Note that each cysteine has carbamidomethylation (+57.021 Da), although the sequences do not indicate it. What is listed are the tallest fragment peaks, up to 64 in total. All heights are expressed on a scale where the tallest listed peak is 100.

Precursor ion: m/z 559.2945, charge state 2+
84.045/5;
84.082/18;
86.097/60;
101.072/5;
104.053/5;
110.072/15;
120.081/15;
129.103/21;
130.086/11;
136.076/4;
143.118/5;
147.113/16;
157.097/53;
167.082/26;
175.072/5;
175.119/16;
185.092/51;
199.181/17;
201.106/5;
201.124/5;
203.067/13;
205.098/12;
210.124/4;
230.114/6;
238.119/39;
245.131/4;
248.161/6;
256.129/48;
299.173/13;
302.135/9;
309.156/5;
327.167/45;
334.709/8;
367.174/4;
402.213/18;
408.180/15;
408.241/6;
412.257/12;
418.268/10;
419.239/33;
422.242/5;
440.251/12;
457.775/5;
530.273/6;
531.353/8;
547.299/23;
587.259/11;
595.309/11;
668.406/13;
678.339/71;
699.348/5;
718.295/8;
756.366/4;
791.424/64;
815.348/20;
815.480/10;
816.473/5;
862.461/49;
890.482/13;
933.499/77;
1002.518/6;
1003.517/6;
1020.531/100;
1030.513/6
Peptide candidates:
  PSAALMQPFR 99%
Modifications: none
Elemental formula: C50H80N14O13S
Precursor error: -0.5 ppm
Share of listed intensity explained: 73%
From protein: Cupin domain-containing protein (GPY51_01420, A0A6L9JIW4)
Species: Photorhabdus laumondii
Peak labels:
1020.531  y9
933.499  y8
678.339  y5
791.424  y6
86.097  immonium L/I
157.097  a2
185.092  b2
862.461  y7
256.129  b3
327.167  b4
238.119  b3-H2O
419.239  y3
167.082  b2-H2O
547.299  y4
402.213  y3-NH3
175.119  y1
120.081  immonium F
299.173  a4
412.257  a5
440.251  b5
230.114  int SAA
1003.517  y9-H2O isotope
1002.518  y9-H2O
530.273  y4-NH3
101.072  immonium Q
699.348  b7
309.156  b4-H2O
422.242  b5-H2O
104.053  immonium M
84.045  immonium Q-NH3
245.131  int LM

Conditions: Species of origin: Photorhabdus laumondii. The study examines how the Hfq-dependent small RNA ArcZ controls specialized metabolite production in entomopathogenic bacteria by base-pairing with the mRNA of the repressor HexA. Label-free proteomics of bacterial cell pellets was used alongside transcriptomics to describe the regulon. Cell pellets lysed in deoxycholate buffer, reduced with TCEP, alkylated with chloroacetamide, trypsin digested, desalted on C18 spin columns; nanoLC C18 30 min gradient on Q Exactive Plus, label-free quantification. For digestion, trypsin was used.